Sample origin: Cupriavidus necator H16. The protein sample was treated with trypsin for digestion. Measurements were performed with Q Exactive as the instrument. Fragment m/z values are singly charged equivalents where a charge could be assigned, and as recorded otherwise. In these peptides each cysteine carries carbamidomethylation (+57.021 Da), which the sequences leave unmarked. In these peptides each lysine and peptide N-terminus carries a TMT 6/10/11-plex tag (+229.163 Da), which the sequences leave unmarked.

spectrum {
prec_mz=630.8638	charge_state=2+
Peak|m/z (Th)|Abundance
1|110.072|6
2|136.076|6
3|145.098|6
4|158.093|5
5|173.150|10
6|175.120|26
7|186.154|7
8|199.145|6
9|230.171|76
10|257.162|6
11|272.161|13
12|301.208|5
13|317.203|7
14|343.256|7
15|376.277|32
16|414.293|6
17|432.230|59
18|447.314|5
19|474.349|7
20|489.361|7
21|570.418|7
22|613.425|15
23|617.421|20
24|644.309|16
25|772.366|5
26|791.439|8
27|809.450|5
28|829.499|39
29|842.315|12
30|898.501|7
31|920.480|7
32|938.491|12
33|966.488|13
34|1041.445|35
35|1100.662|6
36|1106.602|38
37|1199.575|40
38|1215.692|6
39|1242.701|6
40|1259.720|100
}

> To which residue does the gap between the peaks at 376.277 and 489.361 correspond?
The gap equals 113.084 and corresponds to leucine or isoleucine (L/I), which has a residue mass of 113.084.

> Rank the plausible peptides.
  SDPDQLK, 98%

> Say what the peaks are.
230.171 is intact tag | 317.203 is b1 | 376.277 is y1 | 432.230 is b2 | 489.361 is y2 | 617.421 is y3 | 644.309 is b4 | 772.366 is b5 | 829.499 is y5